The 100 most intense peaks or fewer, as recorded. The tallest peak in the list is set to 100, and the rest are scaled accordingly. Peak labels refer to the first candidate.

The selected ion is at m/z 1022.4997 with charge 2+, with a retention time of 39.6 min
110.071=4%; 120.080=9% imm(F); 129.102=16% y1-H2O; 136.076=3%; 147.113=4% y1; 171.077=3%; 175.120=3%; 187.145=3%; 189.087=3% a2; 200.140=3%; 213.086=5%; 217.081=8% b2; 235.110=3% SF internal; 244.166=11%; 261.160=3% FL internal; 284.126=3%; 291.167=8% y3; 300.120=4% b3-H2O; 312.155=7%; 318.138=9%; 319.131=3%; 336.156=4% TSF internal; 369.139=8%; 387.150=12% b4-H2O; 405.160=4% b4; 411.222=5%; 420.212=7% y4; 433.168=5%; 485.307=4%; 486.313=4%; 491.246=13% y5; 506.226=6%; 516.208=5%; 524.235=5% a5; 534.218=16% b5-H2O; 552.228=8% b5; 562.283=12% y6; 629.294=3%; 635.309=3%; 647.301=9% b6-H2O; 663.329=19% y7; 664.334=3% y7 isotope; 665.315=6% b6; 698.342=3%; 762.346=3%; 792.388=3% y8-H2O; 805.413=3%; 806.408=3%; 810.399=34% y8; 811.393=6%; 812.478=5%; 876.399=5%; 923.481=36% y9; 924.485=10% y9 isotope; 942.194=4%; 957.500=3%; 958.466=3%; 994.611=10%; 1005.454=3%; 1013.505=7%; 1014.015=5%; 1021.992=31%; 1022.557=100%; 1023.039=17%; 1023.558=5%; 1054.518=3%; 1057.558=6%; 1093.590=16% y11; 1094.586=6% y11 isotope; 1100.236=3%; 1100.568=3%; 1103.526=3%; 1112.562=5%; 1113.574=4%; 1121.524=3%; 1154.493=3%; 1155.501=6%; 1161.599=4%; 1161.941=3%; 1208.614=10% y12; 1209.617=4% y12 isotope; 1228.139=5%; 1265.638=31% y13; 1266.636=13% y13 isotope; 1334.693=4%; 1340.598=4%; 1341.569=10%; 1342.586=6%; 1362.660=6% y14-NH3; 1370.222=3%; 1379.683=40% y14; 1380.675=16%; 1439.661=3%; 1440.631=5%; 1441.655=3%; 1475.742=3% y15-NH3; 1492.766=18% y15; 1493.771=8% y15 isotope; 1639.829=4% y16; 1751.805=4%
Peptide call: TDTSFLNGDAVIFTAAEGSK - 99%
Formula: C89H138N22O33
Calculated mass: 2042.9797 Da
From protein: Outer membrane autotransporter barrel domain protein (Amuc_1283, B2URM3)
Protein's organism: Akkermansia muciniphila
Neutral mass: 2042.985 Da
Order taken from the database: T1-D2, T3-S4, A10-V11, G18-S19

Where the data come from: Material from Akkermansia muciniphila ATCC BAA-835 was analysed. Sample details: strain: MucT (ATCC BAA-835); material: cells; medium: basal medium; treatment: vehicle control; time: 21 h. Digestion of the proteins employed trypsin. Measured on Orbitrap Exploris 480 (HCD).